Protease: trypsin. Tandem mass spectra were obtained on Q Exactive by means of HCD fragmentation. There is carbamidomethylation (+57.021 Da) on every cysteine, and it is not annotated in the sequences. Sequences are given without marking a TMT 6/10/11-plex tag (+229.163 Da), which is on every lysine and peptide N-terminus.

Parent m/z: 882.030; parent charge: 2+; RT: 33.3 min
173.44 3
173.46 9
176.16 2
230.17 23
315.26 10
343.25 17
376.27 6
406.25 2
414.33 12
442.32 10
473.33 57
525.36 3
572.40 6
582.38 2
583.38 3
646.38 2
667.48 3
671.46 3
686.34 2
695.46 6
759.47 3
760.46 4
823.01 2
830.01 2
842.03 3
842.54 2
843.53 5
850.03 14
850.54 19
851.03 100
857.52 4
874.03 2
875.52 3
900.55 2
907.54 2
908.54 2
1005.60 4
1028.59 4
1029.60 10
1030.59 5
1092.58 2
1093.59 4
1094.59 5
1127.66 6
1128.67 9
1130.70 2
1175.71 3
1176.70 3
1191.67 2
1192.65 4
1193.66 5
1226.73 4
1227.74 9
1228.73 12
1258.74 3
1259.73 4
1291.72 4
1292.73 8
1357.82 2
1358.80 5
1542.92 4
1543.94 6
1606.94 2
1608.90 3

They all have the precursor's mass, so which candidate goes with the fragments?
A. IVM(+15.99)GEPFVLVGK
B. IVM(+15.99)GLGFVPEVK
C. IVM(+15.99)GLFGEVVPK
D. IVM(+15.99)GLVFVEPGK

IVM(+15.99)GLFGEVVPK, choice C. Matches (b and y ions) = 4 for A, 5 for B, 11 for C and 6 for D.

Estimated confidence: 99%
Fragment ions: 376.27 y1+ | 473.33 y2+ | 572.40 y3+ | 671.46 y4+ | 857.52 y6+ | 343.25 b1+ | 442.32 b2+ | 646.38 b4+ | 759.47 b5+ | 1092.58 b8+ | 1191.67 b9+ | 525.36 b3-CH4SO+ | 695.46 b5-CH4SO+ | 1028.59 b8-CH4SO+ | 1127.66 b9-CH4SO+ | 1226.73 b10-CH4SO+ | 315.26 a1+ | 414.33 a2+ | 850.03 precursor-CH4SO++ | 230.17 cleaved tag | 850.54 precursor-CH4SO++ isotope